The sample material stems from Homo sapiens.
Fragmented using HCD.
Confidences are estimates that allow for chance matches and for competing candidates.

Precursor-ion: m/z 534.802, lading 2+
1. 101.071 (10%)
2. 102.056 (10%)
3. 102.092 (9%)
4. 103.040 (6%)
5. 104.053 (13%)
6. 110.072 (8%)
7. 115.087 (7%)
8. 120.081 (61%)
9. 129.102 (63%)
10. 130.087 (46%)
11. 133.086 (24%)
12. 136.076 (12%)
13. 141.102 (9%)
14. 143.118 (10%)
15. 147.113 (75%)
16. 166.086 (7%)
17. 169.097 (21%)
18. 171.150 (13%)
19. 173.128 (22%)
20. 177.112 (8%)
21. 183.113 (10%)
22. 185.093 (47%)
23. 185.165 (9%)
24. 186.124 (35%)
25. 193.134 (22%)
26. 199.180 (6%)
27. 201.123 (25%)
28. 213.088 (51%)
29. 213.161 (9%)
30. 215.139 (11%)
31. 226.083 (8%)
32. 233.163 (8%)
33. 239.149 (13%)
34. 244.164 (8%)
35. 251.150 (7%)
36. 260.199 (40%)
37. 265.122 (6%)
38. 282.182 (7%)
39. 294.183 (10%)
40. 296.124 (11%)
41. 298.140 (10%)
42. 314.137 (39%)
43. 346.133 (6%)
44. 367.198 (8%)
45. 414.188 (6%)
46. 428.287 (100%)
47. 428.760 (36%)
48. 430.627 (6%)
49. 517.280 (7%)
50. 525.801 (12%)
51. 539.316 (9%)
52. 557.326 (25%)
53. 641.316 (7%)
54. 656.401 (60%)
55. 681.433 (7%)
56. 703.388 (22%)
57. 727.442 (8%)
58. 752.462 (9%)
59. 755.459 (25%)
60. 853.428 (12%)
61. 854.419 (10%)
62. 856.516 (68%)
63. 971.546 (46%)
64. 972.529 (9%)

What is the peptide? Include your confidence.
PDTVVEPALK
Estimated confidence: 0.99
Runners-up: none found

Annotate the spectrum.
147.113 y1; 260.199 y2; 428.287 y4; 557.326 y5; 656.401 y6; 755.459 y7; 856.516 y8; 428.760 y8++; 971.546 y9; 213.088 b2; 314.137 b3; 641.316 b6; 129.102 y1-H2O; 130.087 y1-NH3; 539.316 y5-H2O; 296.124 b3-H2O; 185.093 a2; 525.801 parent-H2O++; 141.102 int. PA-CO; 169.097 int. PA; 173.128 int. TV-CO; 183.113 int. TV-H2O; 201.123 int. TV; 282.182 int. PAL; 298.140 int. EPA; 102.056 immonium E

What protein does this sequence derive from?
Villin-1 (VIL1, P09327), residues 241 to 250.

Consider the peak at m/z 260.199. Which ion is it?
Ion: y2. m/z: 260.199. Corresponds to the last 2 residues (LK), charge 1+.